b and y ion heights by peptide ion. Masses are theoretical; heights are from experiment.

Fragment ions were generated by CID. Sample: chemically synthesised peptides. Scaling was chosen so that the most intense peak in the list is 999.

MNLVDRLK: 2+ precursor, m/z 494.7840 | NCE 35
147.113 23 y(1)
246.091 609 b(2)
260.197 32 y(2)
266.166 3 y(4)++
359.175 502 b(3)
365.189 9 b(6)++
372.242 214 y(6)++
416.298 549 y(3)
421.731 16 b(7)++
429.264 523 y(7)++
458.243 79 b(4)
531.325 581 y(4)
573.270 220 b(5)
630.393 999 y(5)
729.371 111 b(6)
743.477 763 y(6)
842.455 296 b(7)
857.520 199 y(7)

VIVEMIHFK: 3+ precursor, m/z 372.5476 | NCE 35
147.113 15 y(1)
213.160 999 b(2)
216.124 12 y(3)++
272.666 10 y(4)++
294.181 115 y(2)
312.228 38 b(3)
338.186 71 y(5)++
402.707 196 y(6)++
411.731 11 b(7)++
431.240 75 y(3)
441.271 19 b(4)
508.784 672 y(8)++
544.324 78 y(4)
572.311 21 b(5)
675.365 374 y(5)
685.395 2 b(6)
804.407 98 y(6)
822.454 1 b(7)
903.476 2 y(7)

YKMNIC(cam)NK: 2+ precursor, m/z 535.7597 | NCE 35
261.156 42 y(2)
269.128 2 b(4)++
292.166 195 b(2)
390.181 16 y(6)++
421.186 137 y(3)
423.206 104 b(3)
454.228 230 y(7)++
462.707 44 b(7)++
537.249 1 b(4)
648.313 267 y(5)
650.333 107 b(5)
779.354 999 y(6)
810.364 50 b(6)
907.449 34 y(7)
924.407 65 b(7)

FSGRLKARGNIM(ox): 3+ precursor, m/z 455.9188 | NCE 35
166.053 159 y(1)
235.108 54 b(2)
279.137 44 y(2)
281.161 7 b(5)++
292.129 2 b(3)
345.208 22 b(6)++
380.727 18 b(7)++
393.180 10 y(3)
448.230 6 b(4)
450.202 294 y(4)
458.777 1 b(8)++
459.763 5 y(8)++
487.288 95 b(9)++
544.310 278 b(10)++
561.314 9 b(5)
566.324 296 y(10)++
600.852 999 b(11)++
606.303 30 y(5)
609.840 476 y(11)++
677.340 70 y(6)
689.409 11 b(6)
805.435 1 y(7)

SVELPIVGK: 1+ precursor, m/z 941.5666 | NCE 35
303.203 115 y(3)
316.150 57 b(3)
416.287 11 y(4)
429.234 108 b(4)
513.340 999 y(5)
526.287 108 b(5)
626.424 387 y(6)
639.371 192 b(6)
738.440 249 b(7)
755.466 158 y(7)
795.461 85 b(8)
854.535 6 y(8)

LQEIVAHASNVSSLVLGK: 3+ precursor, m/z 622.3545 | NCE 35
204.134 8 y(2)
242.150 92 b(2)
265.189 1 y(5)++
317.218 18 y(3)
352.221 3 y(7)++
371.193 42 b(3)
396.224 11 b(7)++
401.755 4 y(8)++
416.287 18 y(4)
431.743 10 b(8)++
458.777 5 y(9)++
475.259 20 b(9)++
484.277 19 b(4)
502.293 5 y(10)++
529.371 17 y(5)
532.280 25 b(10)++
537.811 6 y(11)++
581.814 96 b(11)++
583.345 10 b(5)
606.341 23 y(12)++
616.403 23 y(6)
625.330 1 b(12)++
641.859 26 y(13)++
654.382 8 b(6)
668.846 5 b(13)++
691.394 56 y(14)++
703.435 177 y(7)
725.388 10 b(14)++
747.936 181 y(15)++
774.923 16 b(15)++
791.441 5 b(7)
802.503 31 y(8)
812.457 999 y(16)++
831.465 15 b(16)++
859.975 9 b(17)++
862.478 4 b(8)
876.486 46 y(17)++
916.546 23 y(9)
949.510 7 b(9)
1003.578 20 y(10)
1063.553 12 b(10)
1074.615 14 y(11)
1162.621 3 b(11)
1211.674 4 y(12)
1249.654 1 b(12)
1282.711 2 y(13)
1336.686 1 b(13)
1381.780 1 y(14)
1449.770 1 b(14)

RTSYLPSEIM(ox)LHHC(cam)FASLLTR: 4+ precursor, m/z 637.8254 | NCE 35
195.129 1 y(3)++
258.156 18 b(2)
276.167 20 y(2)
295.187 6 y(5)++
311.171 17 b(5)++
345.188 25 b(3)
359.698 44 b(6)++
368.859 10 y(9)+++
389.251 62 y(3)
403.214 17 b(7)++
404.240 12 y(7)++
414.545 11 y(10)+++
452.240 12 y(11)+++
467.735 10 b(8)++
482.247 16 b(12)+++
484.255 51 y(8)++
501.252 39 y(12)+++
502.335 55 y(4)
508.251 261 b(4)
524.277 45 b(9)++
552.785 110 y(9)++
581.276 193 b(14)+++
589.367 163 y(5)
621.314 999 y(10)++
621.336 999 b(5)
630.299 51 b(15)+++
643.322 7 y(16)+++
653.978 104 b(16)+++
654.337 104 b(11)++
660.404 112 y(6)
677.856 116 y(11)++
718.388 15 b(6)
720.684 56 b(18)+++
722.866 33 b(12)++
751.374 168 y(12)++
758.378 74 b(19)+++
764.382 83 y(19)+++
791.396 62 b(13)++
792.061 28 b(20)+++
798.064 25 y(20)+++
805.420 29 b(7)
807.472 20 y(7)
807.916 262 y(13)++
871.411 39 b(14)++
872.437 132 y(14)++
915.953 263 y(15)++
934.463 62 b(8)
944.945 18 b(15)++
964.479 400 y(16)++
967.503 39 y(8)
980.464 12 b(16)++
1021.022 6 y(17)++
1023.980 9 b(17)++
1047.547 13 b(9)
1080.522 9 b(18)++
1102.553 1 y(18)++
1104.562 34 y(9)
1137.064 3 b(19)++
1187.588 2 b(20)++
1194.582 4 b(10)
1196.593 4 y(20)++
1241.621 2 y(10)
1307.666 7 b(11)

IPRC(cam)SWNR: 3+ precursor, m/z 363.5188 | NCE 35
145.085 3 y(2)++
175.119 177 y(1)
184.126 48 b(3)++
211.144 203 b(2)
238.124 83 y(3)++
264.142 160 b(4)++
281.640 58 y(4)++
289.162 999 y(2)
307.658 404 b(5)++
367.245 13 b(3)
400.697 490 b(6)++
457.719 78 b(7)++
475.241 530 y(3)
527.276 65 b(4)
562.273 114 y(4)
614.308 50 b(5)
722.304 21 y(5)
800.387 2 b(6)

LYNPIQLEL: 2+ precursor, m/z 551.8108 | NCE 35
261.145 126 y(2)
277.155 70 b(2)
374.229 675 y(3)
391.198 448 b(3)
488.250 74 b(4)
502.287 772 y(4)
601.334 582 b(5)
615.371 46 y(5)
712.424 483 y(6)
729.393 999 b(6)
826.467 41 y(7)
842.477 299 b(7)
971.520 771 b(8)

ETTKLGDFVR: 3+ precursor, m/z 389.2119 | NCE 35
175.119 82 y(1)
211.132 334 y(3)++
231.098 16 b(2)
268.645 468 y(4)++
274.187 406 y(2)
287.166 14 b(5)++
297.156 445 y(5)++
332.145 12 b(3)
353.698 999 y(6)++
373.190 15 b(7)++
417.745 595 y(7)++
421.256 550 y(3)
460.240 5 b(4)
468.269 468 y(8)++
518.793 6 y(9)++
536.283 868 y(4)
593.304 434 y(5)
630.346 2 b(6)
706.388 4 y(6)

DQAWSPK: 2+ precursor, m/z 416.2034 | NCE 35
147.113 11 y(1)
244.093 537 b(2)
244.166 537 y(2)
259.142 1 y(4)++
315.130 184 b(3)
331.198 292 y(3)
358.690 21 y(6)++
501.209 136 b(4)
517.277 306 y(4)
588.241 999 b(5)
588.314 999 y(5)
685.294 22 b(6)